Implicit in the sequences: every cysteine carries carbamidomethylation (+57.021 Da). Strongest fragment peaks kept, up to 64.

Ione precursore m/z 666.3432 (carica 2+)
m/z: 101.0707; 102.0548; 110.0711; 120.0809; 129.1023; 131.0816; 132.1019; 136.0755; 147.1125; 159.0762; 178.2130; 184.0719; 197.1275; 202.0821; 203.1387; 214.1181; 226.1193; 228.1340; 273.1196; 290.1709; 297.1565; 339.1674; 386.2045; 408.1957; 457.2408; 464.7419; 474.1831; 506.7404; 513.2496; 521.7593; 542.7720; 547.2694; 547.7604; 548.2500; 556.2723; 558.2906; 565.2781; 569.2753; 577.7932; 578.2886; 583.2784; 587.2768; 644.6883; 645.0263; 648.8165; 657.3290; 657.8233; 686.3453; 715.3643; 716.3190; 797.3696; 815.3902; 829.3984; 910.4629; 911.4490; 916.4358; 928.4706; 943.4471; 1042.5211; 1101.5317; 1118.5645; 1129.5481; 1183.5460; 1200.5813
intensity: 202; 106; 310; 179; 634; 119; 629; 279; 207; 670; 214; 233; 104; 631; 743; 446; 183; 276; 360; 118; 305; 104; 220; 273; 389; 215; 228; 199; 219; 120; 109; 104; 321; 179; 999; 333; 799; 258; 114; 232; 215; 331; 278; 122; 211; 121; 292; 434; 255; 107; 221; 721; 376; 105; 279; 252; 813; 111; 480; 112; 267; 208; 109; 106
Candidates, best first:
* VNKDTQELNSAL: 0.99
Chemical formula: C55H94N16O22 | Bonds covered: 9 of 11 | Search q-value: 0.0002 | Specificity: one end was not made by the enzyme
Peak labels:
556.27 → b10-H2O++
928.47 → b8
565.28 → b10++
203.14 → y2
815.39 → b7
159.08 → internal SA
202.08 → internal NS
132.10 → y1
1042.52 → b9
214.12 → b2
686.35 → b6
457.24 → b4
273.12 → internal NSA
558.29 → b5
657.82 → prec-NH3++
911.45 → b8-NH3
228.13 → internal LN
408.20 → b7++
1118.56 → y10
184.07 → internal NS-H2O
474.18 → internal DTQE
797.37 → b7-H2O
386.20 → y4-H2O
513.25 → b9-NH3++
464.74 → b8++
1129.55 → b10
101.07 → Q immonium
521.76 → b9++
131.08 → internal SA-CO
290.17 → y3
1101.53 → y10-NH3
1183.55 → b11-NH3
1200.58 → b11
102.05 → E immonium
910.46 → b8-H2O

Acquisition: Spectra were recorded on Orbitrap Fusion ETD using HCD fragmentation. The sample consists of synthetic peptides.